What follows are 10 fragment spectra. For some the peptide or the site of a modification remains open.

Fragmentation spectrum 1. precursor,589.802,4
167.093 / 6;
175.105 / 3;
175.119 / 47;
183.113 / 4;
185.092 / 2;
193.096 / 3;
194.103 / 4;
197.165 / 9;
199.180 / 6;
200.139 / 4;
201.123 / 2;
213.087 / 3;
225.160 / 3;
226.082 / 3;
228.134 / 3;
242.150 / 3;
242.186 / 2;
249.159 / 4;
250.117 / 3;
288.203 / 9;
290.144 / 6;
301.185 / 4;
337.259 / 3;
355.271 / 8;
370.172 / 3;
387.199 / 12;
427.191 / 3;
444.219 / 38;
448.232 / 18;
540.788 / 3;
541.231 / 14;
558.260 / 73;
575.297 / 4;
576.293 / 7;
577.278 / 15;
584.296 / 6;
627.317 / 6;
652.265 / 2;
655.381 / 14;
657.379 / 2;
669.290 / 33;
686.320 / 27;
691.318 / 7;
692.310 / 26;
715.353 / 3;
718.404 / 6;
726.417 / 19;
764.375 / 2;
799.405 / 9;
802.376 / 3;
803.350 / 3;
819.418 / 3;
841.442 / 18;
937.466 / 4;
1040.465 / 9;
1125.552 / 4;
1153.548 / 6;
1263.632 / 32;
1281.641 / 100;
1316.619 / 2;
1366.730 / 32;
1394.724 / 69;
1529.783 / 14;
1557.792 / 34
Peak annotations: 175.119 is y1 | 290.144 is y2 | 387.199 is y3 | 194.103 is y3++ | 444.219 is y4 | 558.260 is y5 | 686.320 is y6 | 799.405 is y7 | 242.186 is b2 | 355.271 is b3 | 540.788 is b9++ | 1281.641 is b11 | 1394.724 is b12 | 1557.792 is b13 | 370.172 is y3-NH3 | 427.191 is y4-NH3 | 541.231 is y5-NH3 | 669.290 is y6-NH3 | 225.160 is b2-NH3 | 337.259 is b3-H2O | 575.297 is b10-H2O++ | 1263.632 is b11-H2O | 1366.730 is a12 | 183.113 is int IS-H2O | 185.092 is int PD-CO | 200.139 is int NI-CO | 201.123 is int IS | 213.087 is int PD | 228.134 is int NI | 242.150 is int LQ
Candidates, best first:
  KLISVDTEH(+57.02)SNIYLQNGPDR - 0.50
  KLISVDTE(+57.02)HSNIYLQNGPDR - 0.15
  KLISVD(+57.02)TEHSNIYLQNGPDR - 0.10
  another sequence or form - 0.25
Too few site-determining ions to place the modification firmly.

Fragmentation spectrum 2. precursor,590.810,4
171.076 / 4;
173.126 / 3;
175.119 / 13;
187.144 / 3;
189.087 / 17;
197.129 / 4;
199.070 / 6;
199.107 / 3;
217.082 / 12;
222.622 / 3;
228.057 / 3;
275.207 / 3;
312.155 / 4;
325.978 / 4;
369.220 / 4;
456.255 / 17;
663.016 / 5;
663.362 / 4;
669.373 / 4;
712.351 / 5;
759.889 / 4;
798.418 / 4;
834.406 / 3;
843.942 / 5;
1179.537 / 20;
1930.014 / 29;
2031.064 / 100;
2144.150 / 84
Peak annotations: 175.119 is y1 | 369.220 is y3 | 456.255 is y4 | 669.373 is y6 | 759.889 is y14++ | 843.942 is y16++ | 1930.014 is y18 | 2031.064 is y19 | 2144.150 is y20 | 217.082 is b2 | 199.070 is b2-H2O | 312.155 is b3-H2O | 189.087 is a2
Candidates, best first:
  DTLTSRPAQGVVTTLENVSPPR, carrying a sodium ion in place of a proton (+21.982 Da) at an undetermined site - 0.40
  another sequence or form - 0.60

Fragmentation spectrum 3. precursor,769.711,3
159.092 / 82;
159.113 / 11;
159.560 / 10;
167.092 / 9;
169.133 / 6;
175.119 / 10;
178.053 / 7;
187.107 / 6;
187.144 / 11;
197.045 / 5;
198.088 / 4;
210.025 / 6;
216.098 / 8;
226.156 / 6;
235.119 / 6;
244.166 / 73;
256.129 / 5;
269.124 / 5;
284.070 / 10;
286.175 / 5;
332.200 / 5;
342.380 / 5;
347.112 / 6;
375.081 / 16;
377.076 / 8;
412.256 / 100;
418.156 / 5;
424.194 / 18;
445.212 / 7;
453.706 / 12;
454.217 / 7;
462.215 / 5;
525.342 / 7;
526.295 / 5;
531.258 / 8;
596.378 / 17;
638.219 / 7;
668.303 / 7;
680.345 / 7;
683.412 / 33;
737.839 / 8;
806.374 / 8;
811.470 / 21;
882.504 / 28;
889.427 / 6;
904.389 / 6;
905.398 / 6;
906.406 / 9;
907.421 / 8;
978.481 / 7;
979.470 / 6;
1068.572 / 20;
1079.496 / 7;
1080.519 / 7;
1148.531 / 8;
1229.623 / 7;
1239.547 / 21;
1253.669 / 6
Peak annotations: 244.166 is y2 | 412.256 is y4 | 525.342 is y5 | 596.378 is y6 | 683.412 is y7 | 811.470 is y8 | 882.504 is y9 | 1068.572 is y10 | 216.098 is b2 | 424.194 is b4 | 806.374 is b8 | 907.421 is b9 | 454.217 is b9++ | 978.481 is b10 | 1079.496 is b11 | 1239.547 is b12 | 226.156 is y2-H2O | 198.088 is b2-H2O | 269.124 is b3-H2O | 889.427 is b9-H2O | 445.212 is b9-H2O++ | 531.258 is b11-H2O++ | 235.119 is int HP | 418.156 is int C(+57.02)WA | 159.092 is imm(W)
Candidates, best first:
  (+57.02)-GTAHPGEVTATC(+57.02)WAQSALPAPK - 0.70
  another sequence or form - 0.30

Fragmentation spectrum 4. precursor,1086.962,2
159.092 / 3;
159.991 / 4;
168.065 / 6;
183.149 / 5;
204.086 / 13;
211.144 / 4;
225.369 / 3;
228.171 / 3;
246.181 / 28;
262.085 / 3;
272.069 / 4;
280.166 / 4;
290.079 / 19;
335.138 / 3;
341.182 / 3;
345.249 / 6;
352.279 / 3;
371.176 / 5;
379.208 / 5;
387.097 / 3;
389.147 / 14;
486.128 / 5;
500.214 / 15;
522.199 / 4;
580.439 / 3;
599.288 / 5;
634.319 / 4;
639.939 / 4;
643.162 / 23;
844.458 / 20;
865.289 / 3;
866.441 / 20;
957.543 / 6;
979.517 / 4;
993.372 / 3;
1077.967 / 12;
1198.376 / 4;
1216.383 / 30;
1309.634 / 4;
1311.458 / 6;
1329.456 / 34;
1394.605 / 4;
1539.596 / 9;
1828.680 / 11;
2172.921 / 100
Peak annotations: 246.181 is y2 | 345.249 is y3 | 634.319 is y5 | 844.458 is y7 | 957.543 is y8 | 290.079 is b2 | 643.162 is b5 | 1216.383 is b10 | 1329.456 is b11 | 1539.596 is b13 | 1828.680 is b15 | 228.171 is y2-H2O | 272.069 is b2-H2O | 1198.376 is b10-H2O | 1311.458 is b11-H2O | 262.085 is a2 | 1077.967 is precursor-H2O++ | 2172.921 is precursor | 183.149 is int IP-CO | 211.144 is int IP | 371.176 is int PIC(+57.02) | 389.147 is int C(+57.02)EV | 500.214 is int PIC(+57.02)E | 599.288 is int PIC(+57.02)EV | 159.092 is imm(W)
Candidates, best first:
  EC(+57.02)DTDGWTNDIPIC(+57.02)EVVK and a sodium ion in place of a proton (+21.982 Da), position not fixed by the fragments - 0.40
  another sequence or form - 0.60

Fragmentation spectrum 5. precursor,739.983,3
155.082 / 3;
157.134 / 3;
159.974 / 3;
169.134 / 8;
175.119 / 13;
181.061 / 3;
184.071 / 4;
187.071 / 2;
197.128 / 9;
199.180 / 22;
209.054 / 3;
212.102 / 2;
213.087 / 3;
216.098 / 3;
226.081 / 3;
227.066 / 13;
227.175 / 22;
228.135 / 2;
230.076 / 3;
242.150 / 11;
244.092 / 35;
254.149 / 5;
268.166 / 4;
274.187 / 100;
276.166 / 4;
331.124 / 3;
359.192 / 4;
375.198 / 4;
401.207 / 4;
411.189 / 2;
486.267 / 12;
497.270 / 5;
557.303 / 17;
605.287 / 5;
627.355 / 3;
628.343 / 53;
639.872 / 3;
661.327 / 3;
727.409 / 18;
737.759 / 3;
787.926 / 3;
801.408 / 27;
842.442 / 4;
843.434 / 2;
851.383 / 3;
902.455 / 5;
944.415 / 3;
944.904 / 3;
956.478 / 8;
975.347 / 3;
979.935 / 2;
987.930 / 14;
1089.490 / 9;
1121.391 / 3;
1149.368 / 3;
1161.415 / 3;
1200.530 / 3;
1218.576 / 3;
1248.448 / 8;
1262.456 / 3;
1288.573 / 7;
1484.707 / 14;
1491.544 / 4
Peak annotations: 175.119 is y1 | 274.187 is y2 | 486.267 is y4 | 557.303 is y5 | 628.343 is y6 | 727.409 is y7 | 842.442 is y8 | 956.478 is y9 | 851.383 is y15++ | 944.415 is y17++ | 987.930 is y18++ | 244.092 is b2 | 331.124 is b3 | 1149.368 is b10 | 1262.456 is b11 | 1491.544 is b13 | 226.081 is b2-H2O | 227.066 is b2-NH3 | 216.098 is a2 | 187.071 is int GE | 213.087 is int PD | 228.135 is int LN | 230.076 is int ND | 242.150 is int VAA
Candidates, best first:
  DQSGEYEC(+57.02)SALNDVAAPDVR with a sodium ion in place of a proton (+21.982 Da) (unlocalised) - 0.90
From protein: Opioid-binding protein/cell adhesion molecule (OPCML, Q14982)
Location: 195-214

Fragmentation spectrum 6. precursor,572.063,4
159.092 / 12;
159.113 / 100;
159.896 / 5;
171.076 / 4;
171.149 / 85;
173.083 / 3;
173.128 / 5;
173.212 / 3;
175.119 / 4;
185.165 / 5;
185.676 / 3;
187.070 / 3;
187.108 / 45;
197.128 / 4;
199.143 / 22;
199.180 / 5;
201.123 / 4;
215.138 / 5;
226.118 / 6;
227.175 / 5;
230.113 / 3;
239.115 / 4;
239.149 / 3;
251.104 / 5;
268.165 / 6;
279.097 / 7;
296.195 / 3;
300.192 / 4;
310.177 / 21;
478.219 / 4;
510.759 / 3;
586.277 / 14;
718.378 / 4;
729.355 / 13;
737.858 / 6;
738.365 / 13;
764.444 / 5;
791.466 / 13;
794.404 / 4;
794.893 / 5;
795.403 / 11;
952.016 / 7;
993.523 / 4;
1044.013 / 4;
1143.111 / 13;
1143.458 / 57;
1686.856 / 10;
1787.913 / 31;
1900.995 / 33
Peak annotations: 310.177 is y2 | 795.403 is y6 | 737.858 is y11++ | 794.404 is y12++ | 1686.856 is y13 | 1787.913 is y14 | 1900.995 is y15 | 199.143 is b2 | 729.355 is y11-NH3++ | 268.165 is b3-H2O | 171.149 is a2 | 300.192 is int SVL | 159.092 is imm(W)
Candidates, best first:
  VVSVLTVLHQDWLNGK(+57.02)EYK - 0.25
  VVSVLTVLHQDWLNGKE(+57.02)YK - 0.10
  another sequence or form - 0.65
Too few site-determining ions to place the modification firmly.

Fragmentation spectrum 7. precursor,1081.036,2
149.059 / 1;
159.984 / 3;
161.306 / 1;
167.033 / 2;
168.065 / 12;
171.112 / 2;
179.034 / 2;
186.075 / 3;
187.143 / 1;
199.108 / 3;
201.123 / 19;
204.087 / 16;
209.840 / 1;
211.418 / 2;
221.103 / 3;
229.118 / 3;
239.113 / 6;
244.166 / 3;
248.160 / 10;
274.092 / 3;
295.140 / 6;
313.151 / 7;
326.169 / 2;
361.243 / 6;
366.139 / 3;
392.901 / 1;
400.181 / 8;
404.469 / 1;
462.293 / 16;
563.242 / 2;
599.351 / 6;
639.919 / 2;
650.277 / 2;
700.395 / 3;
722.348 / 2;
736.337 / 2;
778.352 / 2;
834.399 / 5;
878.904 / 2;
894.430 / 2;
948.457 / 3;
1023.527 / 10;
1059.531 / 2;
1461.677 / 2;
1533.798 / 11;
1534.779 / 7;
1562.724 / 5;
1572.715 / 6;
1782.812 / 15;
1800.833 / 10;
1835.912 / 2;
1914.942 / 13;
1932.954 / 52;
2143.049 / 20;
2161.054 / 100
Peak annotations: 248.160 is y2 | 361.243 is y3 | 462.293 is y4 | 599.351 is y5 | 700.395 is y6 | 1533.798 is y13 | 1835.912 is y16 | 1932.954 is y17 | 1023.527 is y18++ | 229.118 is b2 | 326.169 is b3 | 1461.677 is b13 | 1562.724 is b14 | 1800.833 is b16 | 1914.942 is y17-H2O | 1782.812 is b16-H2O | 948.457 is b17-H2O++ | 201.123 is a2 | 2161.054 is precursor | 171.112 is int PT-CO | 199.108 is int PT | 221.103 is int TH-H2O | 239.113 is int TH | 295.140 is int PTN-H2O | 313.151 is int PTN | 400.181 is int PTNS
Candidates, best first:
  DIPTNSPELEETLTHTITK, carrying a sodium ion in place of a proton (+21.982 Da) at an undetermined site - 0.90
From protein: Kininogen-1 (KNG1, P01042)
Location: 270-288

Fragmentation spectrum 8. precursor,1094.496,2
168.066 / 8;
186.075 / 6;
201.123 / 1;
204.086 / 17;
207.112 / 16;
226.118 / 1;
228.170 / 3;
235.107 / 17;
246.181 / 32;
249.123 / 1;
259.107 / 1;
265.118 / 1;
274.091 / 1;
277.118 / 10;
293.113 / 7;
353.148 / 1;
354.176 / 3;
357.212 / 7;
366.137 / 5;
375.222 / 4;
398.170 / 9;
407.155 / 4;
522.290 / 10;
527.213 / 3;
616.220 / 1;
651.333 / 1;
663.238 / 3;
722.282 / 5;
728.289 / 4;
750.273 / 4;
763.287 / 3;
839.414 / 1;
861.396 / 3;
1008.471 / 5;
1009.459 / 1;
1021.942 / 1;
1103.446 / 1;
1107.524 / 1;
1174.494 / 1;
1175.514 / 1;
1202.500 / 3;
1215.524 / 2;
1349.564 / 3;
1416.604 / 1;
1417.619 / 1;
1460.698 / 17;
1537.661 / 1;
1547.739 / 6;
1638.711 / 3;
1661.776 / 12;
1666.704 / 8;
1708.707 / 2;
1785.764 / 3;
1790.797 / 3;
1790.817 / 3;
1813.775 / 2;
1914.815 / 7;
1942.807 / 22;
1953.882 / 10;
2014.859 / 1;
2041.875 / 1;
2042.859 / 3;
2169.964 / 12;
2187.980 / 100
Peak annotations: nothing assigned
Candidates, best first: no reliable match

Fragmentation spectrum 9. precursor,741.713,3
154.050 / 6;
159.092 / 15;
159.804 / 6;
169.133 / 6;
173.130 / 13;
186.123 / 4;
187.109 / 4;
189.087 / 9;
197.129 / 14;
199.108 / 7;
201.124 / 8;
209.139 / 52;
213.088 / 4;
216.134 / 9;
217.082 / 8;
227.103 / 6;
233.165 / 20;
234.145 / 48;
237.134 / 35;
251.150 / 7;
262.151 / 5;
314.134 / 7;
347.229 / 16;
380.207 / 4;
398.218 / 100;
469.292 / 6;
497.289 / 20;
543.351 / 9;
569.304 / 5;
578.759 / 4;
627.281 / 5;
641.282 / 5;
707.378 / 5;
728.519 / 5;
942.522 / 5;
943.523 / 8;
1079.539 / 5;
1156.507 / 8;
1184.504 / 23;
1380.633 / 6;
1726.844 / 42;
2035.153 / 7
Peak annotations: 234.145 is y2 | 347.229 is y3 | 543.351 is y5 | 943.523 is y9 | 569.304 is y11++ | 1726.844 is y16 | 398.218 is b3 | 497.289 is b4 | 216.134 is y2-H2O | 380.207 is b3-H2O | 233.165 is a2 | 469.292 is a4 | 169.133 is int VP-CO | 173.130 is int IS-CO | 189.087 is int DT-CO | 197.129 is int VP | 201.124 is int IS | 209.139 is int HV-CO | 213.088 is int PD | 217.082 is int DT | 237.134 is int HV | 251.150 is int LH | 314.134 is int PDT
Candidates, best first:
  FLHVPDTFEGHFD(-18.01)GVPVISK - 0.35
  another sequence or form - 0.65

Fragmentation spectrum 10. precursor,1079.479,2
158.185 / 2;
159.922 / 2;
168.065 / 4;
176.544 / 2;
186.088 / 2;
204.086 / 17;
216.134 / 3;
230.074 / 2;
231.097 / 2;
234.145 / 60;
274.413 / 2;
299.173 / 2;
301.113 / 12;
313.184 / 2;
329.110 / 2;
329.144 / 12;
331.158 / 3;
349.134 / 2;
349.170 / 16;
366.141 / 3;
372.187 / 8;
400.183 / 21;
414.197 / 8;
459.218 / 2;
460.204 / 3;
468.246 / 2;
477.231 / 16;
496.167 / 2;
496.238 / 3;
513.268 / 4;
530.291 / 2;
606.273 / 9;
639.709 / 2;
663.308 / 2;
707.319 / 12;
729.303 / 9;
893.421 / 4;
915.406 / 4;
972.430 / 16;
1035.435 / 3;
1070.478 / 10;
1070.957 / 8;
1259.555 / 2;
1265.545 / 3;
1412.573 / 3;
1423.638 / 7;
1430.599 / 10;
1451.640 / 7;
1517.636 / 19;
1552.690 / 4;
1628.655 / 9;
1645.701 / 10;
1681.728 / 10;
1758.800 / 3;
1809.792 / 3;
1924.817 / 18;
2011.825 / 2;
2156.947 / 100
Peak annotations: 234.145 is y2 | 349.170 is y3 | 477.231 is y4 | 606.273 is y5 | 707.319 is y6 | 893.421 is y8 | 1259.555 is y11 | 1430.599 is y13 | 1517.636 is y14 | 1645.701 is y15 | 1758.800 is y16 | 915.406 is y17++ | 972.430 is y18++ | 329.144 is b3 | 400.183 is b4 | 513.268 is b5 | 1265.545 is b12 | 1451.640 is b14 | 1552.690 is b15 | 1681.728 is b16 | 1809.792 is b17 | 1924.817 is b18 | 2011.825 is b19 | 216.134 is y2-H2O | 331.158 is y3-H2O | 459.218 is y4-H2O | 460.204 is y4-NH3 | 1412.573 is y13-H2O | 1628.655 is y15-NH3 | 496.238 is b5-NH3 | 372.187 is a4 | 1423.638 is a14 | 1070.478 is precursor-H2O++ | 1070.957 is precursor-NH3++ | 186.088 is int NA | 231.097 is int TE | 299.173 is int NAL | 301.113 is int DNA | 414.197 is int DNAL
Candidates, best first:
  VDNALQSGNSQESVTEQDSK + a sodium ion in place of a proton (+21.982 Da) (site open) - 0.90

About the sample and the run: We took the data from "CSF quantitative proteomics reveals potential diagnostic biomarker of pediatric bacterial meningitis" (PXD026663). Sample: Homo sapiens. Protease for the digest: trypsin. The mass spectrometer was Q Exactive. Peaks come from MaxQuant's processed lists, in which most multiply charged fragments are given as 1+.